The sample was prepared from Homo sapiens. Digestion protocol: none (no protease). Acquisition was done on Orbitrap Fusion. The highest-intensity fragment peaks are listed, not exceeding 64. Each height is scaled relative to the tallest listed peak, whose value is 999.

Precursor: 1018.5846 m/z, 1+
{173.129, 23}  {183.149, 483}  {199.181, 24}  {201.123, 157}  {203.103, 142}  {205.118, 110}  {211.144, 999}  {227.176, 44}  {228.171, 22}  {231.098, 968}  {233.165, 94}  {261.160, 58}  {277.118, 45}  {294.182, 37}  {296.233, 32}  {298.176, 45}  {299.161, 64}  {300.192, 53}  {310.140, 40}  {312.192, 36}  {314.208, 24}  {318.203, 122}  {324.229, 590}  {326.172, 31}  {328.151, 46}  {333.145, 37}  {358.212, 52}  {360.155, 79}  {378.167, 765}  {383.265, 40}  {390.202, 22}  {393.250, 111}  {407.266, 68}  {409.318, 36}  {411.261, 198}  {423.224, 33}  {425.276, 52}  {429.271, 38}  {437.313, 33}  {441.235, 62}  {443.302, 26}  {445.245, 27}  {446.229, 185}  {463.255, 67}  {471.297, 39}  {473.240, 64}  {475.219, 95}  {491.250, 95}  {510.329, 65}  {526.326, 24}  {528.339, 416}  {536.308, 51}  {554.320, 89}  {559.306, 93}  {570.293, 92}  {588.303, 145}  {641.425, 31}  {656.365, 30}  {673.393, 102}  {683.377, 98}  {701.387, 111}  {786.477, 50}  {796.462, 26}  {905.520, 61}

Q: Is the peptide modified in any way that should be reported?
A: Negative.

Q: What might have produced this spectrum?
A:
#1 TEFLPLLSV (confidence 99%)

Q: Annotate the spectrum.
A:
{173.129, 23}[internal-LS-CO]  {183.149, 483}[internal-LP-CO]  {199.181, 24}[internal-LL-CO]  {201.123, 157}[internal-LS]  {203.103, 142}[a(2)]  {205.118, 110}[y(2)]  {211.144, 999}[internal-LP]  {227.176, 44}[internal-LL]  {228.171, 22}[?]  {231.098, 968}[b(2)]  {233.165, 94}[internal-FL-CO]  {261.160, 58}[internal-FL]  {277.118, 45}[internal-EF]  {294.182, 37}[?]  {296.233, 32}[?]  {298.176, 45}[?]  {299.161, 64}[?]  {300.192, 53}[y(3)-H2O]  {310.140, 40}[?]  {312.192, 36}[?]  {314.208, 24}[internal-LLS]  {318.203, 122}[y(3)]  {324.229, 590}[internal-LPL]  {326.172, 31}[?]  {328.151, 46}[?]  {333.145, 37}[?]  {358.212, 52}[internal-FLP]  {360.155, 79}[?]  {378.167, 765}[b(3)]  {383.265, 40}[?]  {390.202, 22}[internal-EFL]  {393.250, 111}[?]  {407.266, 68}[?]  {409.318, 36}[?]  {411.261, 198}[internal-PLLS]  {423.224, 33}[?]  {425.276, 52}[?]  {429.271, 38}[?]  {437.313, 33}[internal-LPLL]  {441.235, 62}[?]  {443.302, 26}[?]  {445.245, 27}[?]  {446.229, 185}[?]  {463.255, 67}[a(4)]  {471.297, 39}[internal-FLPL]  {473.240, 64}[b(4)-H2O]  {475.219, 95}[?]  {491.250, 95}[b(4)]  {510.329, 65}[y(5)-H2O]  {526.326, 24}[?]  {528.339, 416}[y(5)]  {536.308, 51}[?]  {554.320, 89}[?]  {559.306, 93}[?]  {570.293, 92}[b(5)-H2O]  {588.303, 145}[b(5)]  {641.425, 31}[y(6)]  {656.365, 30}[?]  {673.393, 102}[a(6)]  {683.377, 98}[b(6)-H2O]  {701.387, 111}[b(6)]  {786.477, 50}[?]  {796.462, 26}[b(7)-H2O]  {905.520, 61}[?]

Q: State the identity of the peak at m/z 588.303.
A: The annotation at m/z 588.303 is b(5), which stands for the first 5 residues (TEFLP), charge 1+.

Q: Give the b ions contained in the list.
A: b2, b3, b4, b5 and b6.

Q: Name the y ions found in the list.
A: y2, y3, y5 and y6.